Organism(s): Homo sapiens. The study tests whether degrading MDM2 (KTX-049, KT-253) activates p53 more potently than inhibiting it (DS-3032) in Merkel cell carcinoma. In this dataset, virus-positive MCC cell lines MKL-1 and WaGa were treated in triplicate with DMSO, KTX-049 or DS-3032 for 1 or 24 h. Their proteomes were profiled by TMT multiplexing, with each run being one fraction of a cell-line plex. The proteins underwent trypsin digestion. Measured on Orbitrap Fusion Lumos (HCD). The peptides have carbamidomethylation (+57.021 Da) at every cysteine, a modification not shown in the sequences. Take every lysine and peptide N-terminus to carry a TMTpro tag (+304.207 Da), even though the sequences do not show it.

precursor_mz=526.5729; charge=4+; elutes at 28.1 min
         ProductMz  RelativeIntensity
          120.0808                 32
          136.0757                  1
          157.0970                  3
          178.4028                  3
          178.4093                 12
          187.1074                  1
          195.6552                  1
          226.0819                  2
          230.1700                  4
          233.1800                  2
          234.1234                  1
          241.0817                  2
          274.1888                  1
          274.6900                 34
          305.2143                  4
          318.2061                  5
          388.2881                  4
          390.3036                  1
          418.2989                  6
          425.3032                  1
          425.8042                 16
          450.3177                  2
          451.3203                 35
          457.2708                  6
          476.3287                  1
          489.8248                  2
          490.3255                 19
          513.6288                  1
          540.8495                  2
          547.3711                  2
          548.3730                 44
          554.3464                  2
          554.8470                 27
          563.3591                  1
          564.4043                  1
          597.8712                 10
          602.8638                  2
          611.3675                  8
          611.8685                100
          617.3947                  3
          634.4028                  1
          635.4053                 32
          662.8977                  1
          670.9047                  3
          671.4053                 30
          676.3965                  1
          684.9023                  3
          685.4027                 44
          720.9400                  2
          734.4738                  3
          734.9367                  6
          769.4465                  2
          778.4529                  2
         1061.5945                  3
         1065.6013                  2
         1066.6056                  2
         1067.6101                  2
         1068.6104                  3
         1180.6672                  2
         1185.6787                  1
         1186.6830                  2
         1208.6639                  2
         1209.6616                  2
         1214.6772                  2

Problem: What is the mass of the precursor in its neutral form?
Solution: 2102.262 Da [(m/z − 1.00728) × 4].

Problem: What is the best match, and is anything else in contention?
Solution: IKEENFVSPK (prob. 99%)

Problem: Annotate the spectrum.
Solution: 120.0808 [Imm-F]; 187.1074 [internal-VS]; 274.6900 [y2^2+]; 305.2143 [tag ion]; 318.2061 [y3^2+]; 390.3036 [a1]; 418.2989 [b1]; 425.8042 [b2^2+]; 451.3203 [y1]; 490.3255 [b3^2+]; 548.3730 [y2]; 554.8470 [b4^2+]; 602.8638 [b5-H2O^2+]; 611.8685 [b5^2+]; 617.3947 [y3-H2O]; 635.4053 [y3]; 676.3965 [b6-H2O^2+]; 685.4027 [b6^2+]; 734.4738 [y4]; 734.9367 [b7^2+]; 769.4465 [b8-H2O^2+]; 778.4529 [b8^2+]